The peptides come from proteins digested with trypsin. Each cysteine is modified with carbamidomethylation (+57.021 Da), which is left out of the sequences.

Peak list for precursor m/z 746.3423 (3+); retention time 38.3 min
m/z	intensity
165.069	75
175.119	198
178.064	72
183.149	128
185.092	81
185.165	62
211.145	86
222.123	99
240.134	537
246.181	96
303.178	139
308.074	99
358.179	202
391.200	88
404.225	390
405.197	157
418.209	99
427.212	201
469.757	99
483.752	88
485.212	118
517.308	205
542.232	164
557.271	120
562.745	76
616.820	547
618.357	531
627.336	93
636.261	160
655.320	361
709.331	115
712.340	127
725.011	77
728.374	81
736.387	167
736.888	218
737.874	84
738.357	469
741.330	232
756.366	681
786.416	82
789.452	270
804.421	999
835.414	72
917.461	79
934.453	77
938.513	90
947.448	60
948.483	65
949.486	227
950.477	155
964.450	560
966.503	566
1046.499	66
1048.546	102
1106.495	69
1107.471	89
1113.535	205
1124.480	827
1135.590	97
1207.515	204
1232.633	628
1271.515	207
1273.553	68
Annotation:
y1 +R	175.119
y2 +Q	303.178
y3 +T	404.225
y4 +L	517.308
y5 +T	618.357
y7 +GE	804.421
y8 +C	964.450
y9 +C	1124.480
y9 2+	562.745
y10 +M[Oxidation]	1271.515
y10 2+	636.261
y12 2+ +PI	741.330
b4	485.212
b5 +G	542.232
b6 +I	655.320
b7 +T	756.366
b8 2+ +P	427.212
b9 +I	966.503
b9 2+	483.752
b10 +M[Oxidation]	1113.535
b10 2+	557.271
y7-H2O	786.416
y10-CH4SO	1207.515
y12-CH4SO 2+	709.331
b7-H2O	738.357
b8-H2O	835.414
b8-H2O 2+	418.209
a7	728.374
a9	938.513
p-CH4SO 3+	725.011
PI-CO internal	183.149
PI internal	211.145
M[Oxidation]C internal	308.074
PIM[Oxidation] internal	358.179
Leading candidate: AFEHGITPIM[Oxidation]CCGETLTQR
P(correct): 99%
Mods: oxidation on M10; Monoisotopic mass: 2236.0075 Da; Explained intensity: 65%; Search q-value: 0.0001
Further peaks fit a co-eluting peptide: EKPSVCPLGFEVK, charge 2, m/z 745.39; its peaks: y2 246.181, y7 789.452, y8 949.486, y9 1048.546, y11 1232.633